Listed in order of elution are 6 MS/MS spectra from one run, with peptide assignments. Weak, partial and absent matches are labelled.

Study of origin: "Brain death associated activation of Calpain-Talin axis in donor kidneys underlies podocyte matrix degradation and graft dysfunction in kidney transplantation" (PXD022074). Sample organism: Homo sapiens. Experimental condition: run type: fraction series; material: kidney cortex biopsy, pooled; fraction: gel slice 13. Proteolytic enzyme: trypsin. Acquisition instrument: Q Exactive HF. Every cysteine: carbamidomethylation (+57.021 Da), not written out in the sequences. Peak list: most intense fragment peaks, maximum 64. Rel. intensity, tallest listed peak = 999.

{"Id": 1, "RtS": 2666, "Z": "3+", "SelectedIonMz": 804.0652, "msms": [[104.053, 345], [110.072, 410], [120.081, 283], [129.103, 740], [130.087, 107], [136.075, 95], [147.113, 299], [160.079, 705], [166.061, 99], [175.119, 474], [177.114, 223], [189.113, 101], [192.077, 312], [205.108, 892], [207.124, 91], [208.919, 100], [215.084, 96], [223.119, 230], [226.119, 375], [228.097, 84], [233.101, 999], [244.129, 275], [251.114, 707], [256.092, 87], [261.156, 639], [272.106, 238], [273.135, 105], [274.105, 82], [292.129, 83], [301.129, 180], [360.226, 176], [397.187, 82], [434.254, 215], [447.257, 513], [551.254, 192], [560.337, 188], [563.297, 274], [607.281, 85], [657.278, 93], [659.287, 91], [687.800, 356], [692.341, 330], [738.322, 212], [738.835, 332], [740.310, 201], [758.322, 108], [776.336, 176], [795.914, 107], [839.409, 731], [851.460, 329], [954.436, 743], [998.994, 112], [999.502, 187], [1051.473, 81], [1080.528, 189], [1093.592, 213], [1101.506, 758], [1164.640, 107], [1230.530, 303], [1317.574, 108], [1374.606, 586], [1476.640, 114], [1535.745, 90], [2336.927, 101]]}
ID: [Acetyl]-AHYGGFTVQNEANKYQISVNK (confidence 85%)
Mods: acetylation on the N-terminus | Precursor mass error: +1.0 ppm | Bond coverage: 11 of 20 | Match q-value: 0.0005 | Source protein: Fibrinogen beta chain (FGB, P02675) | Protein positions: 354-374 | Residues the ladder does not order: A1-H2, G4-T7, V8-E11, N13-K14, Y15-Q16
Assigned peaks: 233.101 b2-H2O | 129.103 y1-H2O | 251.114 b2 | 261.156 y2 | 447.257 y4 | 110.072 imm. H | 851.460 y7 | 147.113 y1 | 120.081 imm. F | 244.129 y2-NH3 | 223.119 a2 | 1093.592 y9 | 1080.528 y19²⁺ | 560.337 y5 | 999.502 y18²⁺ iso1 | 776.336 b7 | 360.226 y3 | 998.994 y18²⁺ | 1317.574 b12 | 758.322 b7-H2O | 130.087 y1-NH3 | 1164.640 y10 | 136.075 imm. Y | 657.278 b6-H2O | 659.287 b12²⁺

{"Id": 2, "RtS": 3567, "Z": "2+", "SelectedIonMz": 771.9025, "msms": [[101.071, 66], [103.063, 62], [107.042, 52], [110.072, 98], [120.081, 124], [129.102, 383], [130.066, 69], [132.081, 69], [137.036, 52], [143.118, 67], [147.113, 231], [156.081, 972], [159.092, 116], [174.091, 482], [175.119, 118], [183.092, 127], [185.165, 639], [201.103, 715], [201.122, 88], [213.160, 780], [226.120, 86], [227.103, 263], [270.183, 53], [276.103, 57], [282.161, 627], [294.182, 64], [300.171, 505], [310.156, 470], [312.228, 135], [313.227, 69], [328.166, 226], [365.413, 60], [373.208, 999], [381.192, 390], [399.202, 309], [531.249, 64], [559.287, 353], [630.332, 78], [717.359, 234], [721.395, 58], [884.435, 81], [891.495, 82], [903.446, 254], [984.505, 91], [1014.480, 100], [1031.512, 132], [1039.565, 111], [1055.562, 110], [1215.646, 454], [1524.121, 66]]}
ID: [Acetyl]-WVAIQSVSAWPEK (confidence 85%)
Mods: acetylation on the N-terminus | Precursor mass error: +1.7 ppm | Bond coverage: 9 of 12 | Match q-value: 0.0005 | Source protein: Cytosolic non-specific dipeptidase (CNDP2, Q96KP4) | Protein positions: 25-37 | Residues the ladder does not order: W1-V2, S6-V7, P11-E12
Assigned peaks: 373.208 y3 | 201.103 a1 | 300.171 a2 | 310.156 b2-H2O | 1215.646 y11 | 381.192 b3-H2O | 129.102 y1-H2O | 559.287 y4 | 399.202 b3 | 227.103 internal PE | 903.446 y8 | 717.359 y6 | 147.113 y1 | 328.166 b2 | 1031.512 y9 | 159.092 imm. W | 1014.480 y9-NH3 | 984.505 b9 | 630.332 y5 | 101.071 imm. Q

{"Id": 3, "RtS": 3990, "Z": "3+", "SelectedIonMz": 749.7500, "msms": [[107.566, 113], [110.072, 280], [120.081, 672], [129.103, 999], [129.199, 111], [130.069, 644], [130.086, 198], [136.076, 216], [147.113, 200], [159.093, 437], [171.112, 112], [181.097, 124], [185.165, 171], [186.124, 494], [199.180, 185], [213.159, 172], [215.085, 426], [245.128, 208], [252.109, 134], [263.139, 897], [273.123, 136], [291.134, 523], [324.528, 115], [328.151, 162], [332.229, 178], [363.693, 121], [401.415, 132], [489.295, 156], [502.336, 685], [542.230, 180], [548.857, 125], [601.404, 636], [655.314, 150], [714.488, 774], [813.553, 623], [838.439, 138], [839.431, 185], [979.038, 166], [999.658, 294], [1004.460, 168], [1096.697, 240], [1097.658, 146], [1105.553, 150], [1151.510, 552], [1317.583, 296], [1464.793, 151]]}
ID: [Acetyl]-TFYGLHQDFPSVVLVGLGKK (confidence 80%)
Assigned peaks: 129.103 y1-H2O | 263.139 a2 | 714.488 y7 | 502.336 y5 | 120.081 imm. F | 601.404 y6 | 813.553 y8 | 1151.510 b9 | 291.134 b2 | 186.124 internal GK | 1317.583 b11-H2O | 999.658 y10 | 110.072 imm. H | 1096.697 y11 | 136.076 imm. Y | 245.128 internal FP | 147.113 y1 | 130.086 y1-NH3 | 332.229 y3 | 213.159 internal VL | 185.165 internal VL-CO | 1004.460 b8 | 979.038 y18²⁺ | 273.123 b2-H2O | 548.857 y11²⁺ | 171.112 internal GL

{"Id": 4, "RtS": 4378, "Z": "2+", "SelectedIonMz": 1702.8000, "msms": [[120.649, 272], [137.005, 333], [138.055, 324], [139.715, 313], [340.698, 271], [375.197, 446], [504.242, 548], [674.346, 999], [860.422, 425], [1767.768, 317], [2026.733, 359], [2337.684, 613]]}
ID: VNYGQSTDINAFVGAVSLSCSDSGLWAVEGGNK picked at isotope +2 (confidence 35%); alternatively VN[Deamidated]YGQSTDINAFVGAVSLSCSDSGLWAVEGGNK picked at isotope +1 (confidence 10%); alternatively VNYGQSTDIN[Deamidated]AFVGAVSLSCSDSGLWAVEGGNK picked at isotope +1 (confidence 10%)
The extra dalton could be deamidation or an isotope peak.
Assigned peaks (top candidate): 674.346 y7 | 504.242 y5 | 375.197 y4 | 860.422 y8

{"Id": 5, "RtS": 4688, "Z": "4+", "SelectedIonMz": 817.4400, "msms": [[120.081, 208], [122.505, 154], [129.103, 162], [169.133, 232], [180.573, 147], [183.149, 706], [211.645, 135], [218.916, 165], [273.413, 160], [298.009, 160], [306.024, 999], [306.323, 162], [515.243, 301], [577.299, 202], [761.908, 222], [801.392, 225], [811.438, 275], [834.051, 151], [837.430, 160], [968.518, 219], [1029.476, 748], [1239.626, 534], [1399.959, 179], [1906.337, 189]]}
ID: unidentified

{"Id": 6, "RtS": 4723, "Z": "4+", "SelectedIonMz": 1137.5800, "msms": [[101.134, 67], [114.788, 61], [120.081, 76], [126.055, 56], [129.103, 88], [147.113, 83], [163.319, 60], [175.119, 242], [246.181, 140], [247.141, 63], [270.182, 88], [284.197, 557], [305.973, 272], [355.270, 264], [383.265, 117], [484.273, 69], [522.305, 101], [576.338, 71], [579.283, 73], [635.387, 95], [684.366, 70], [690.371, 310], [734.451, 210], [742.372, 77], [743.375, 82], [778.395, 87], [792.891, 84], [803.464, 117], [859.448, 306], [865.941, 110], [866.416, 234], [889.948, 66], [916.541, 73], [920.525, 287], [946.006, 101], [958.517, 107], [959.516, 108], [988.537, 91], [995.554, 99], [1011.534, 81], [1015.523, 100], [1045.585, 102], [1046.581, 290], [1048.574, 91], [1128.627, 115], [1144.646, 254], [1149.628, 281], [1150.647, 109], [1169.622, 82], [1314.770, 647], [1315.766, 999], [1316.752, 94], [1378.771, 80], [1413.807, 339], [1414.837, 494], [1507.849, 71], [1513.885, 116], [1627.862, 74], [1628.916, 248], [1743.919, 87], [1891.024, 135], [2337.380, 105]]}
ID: NKDNQDKVNELDGIPLILDNCNISDSNPFLTQWVIYAIR picked at isotope +2 (confidence 30%); alternatively N[Deamidated]KDNQDKVNELDGIPLILDNCNISDSNPFLTQWVIYAIR picked at isotope +1 (confidence 10%)
The extra dalton could be deamidation or an isotope peak.
Assigned peaks (top candidate): 920.525 y7 | 1149.628 y9 | 175.119 y1 | 734.451 y6 | 522.305 y4 | 635.387 y5 | 1048.574 y8 | 120.081 imm. F